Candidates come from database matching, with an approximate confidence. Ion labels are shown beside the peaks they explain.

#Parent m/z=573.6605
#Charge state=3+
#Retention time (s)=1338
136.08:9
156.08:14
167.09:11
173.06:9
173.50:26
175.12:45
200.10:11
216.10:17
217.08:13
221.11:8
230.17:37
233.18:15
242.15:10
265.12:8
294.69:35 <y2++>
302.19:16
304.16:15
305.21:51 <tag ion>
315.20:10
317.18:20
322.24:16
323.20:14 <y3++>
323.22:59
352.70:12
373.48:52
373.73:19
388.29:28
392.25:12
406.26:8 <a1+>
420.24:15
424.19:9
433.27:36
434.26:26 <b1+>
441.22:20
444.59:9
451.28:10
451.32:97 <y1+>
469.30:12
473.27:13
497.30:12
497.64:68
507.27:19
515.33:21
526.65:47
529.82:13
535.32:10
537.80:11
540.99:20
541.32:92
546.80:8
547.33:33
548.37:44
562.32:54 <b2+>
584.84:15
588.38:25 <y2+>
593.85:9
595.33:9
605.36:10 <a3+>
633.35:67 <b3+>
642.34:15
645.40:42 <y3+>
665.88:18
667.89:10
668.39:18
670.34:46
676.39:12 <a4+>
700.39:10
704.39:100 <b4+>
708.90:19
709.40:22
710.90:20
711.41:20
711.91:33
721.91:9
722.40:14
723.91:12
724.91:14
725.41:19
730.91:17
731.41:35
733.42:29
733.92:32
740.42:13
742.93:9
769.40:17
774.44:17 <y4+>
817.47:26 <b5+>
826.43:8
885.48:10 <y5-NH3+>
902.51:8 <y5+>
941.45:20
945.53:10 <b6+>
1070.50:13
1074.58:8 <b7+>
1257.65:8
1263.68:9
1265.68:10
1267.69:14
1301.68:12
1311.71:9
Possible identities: {"[TMTpro]-EQAALQEGHK[TMTpro]": "99%"}
Modifications: a TMTpro tag on the N-terminus and a TMTpro tag on K10
Precursor error: -0.7 ppm
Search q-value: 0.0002
Protein match: Large neutral amino acids transporter small subunit 4 (Slc43a2, A0A8I6AUR9)
Position in protein: 284-293
Measured neutral mass: 1717.960 Da
Order taken from the database: none

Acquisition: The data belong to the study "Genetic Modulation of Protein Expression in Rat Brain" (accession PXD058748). Species of origin: Rattus norvegicus. Conditions of this sample: material: whole brain. The peptides come from proteins digested with trypsin. Tandem mass spectra were obtained on Orbitrap Fusion by means of HCD fragmentation.